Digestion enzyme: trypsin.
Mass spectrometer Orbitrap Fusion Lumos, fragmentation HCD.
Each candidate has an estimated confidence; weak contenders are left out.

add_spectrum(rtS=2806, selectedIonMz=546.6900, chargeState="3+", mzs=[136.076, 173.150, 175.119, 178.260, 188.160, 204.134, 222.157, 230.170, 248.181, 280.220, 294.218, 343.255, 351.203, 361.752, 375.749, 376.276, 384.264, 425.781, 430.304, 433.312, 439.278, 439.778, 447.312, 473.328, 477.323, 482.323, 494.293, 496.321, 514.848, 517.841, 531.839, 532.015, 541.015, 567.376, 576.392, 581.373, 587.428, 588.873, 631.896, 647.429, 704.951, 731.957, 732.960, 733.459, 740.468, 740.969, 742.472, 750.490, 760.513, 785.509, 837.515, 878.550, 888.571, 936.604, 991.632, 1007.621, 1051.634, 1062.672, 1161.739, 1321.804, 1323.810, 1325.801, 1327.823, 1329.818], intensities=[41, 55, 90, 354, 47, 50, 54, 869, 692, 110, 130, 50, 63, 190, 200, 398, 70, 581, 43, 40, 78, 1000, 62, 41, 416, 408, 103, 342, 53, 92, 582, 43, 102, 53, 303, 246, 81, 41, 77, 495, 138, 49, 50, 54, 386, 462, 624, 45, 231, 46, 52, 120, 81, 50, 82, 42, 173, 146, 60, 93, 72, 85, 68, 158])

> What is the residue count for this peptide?
Length: 8 residues.

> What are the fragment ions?
376.276 (y1 +K(+229.16)); 477.323 (y2 +T); 576.392 (y3 +V); 647.429 (y4 +A); 760.513 (y5 +I); 888.571 (y6 +Q); 1051.634 (y7 +Y); 587.428 (b1 +(+229.16)-K(+229.16)); 294.218 (b1^2+); 750.490 (b2 +Y); 375.749 (b2^2+); 878.550 (b3 +Q); 439.778 (b3^2+); 991.632 (b4 +I); 496.321 (b4^2+); 1062.672 (b5 +A); 531.839 (b5^2+); 1161.739 (b6 +V); 581.373 (b6^2+); 631.896 (b7^2+ +T); 733.459 (b2-17); 541.015 (prec-17^3+); 136.076 (Imm-Y); 230.170 (cleaved tag)

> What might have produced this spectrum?
(+229.16)-K(+229.16)YQIAVTK(+229.16) (prob. 0.98)

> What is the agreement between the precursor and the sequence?
The error is -0.2 ppm, given a calculated m/z of 546.6901.

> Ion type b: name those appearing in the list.
b1, b2, b3, b4, b5, b6 and b7.

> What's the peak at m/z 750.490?
m/z 750.490 = b2; the first 2 residues (KY), charge 1+.

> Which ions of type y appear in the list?
y1, y2, y3, y4, y5, y6 and y7.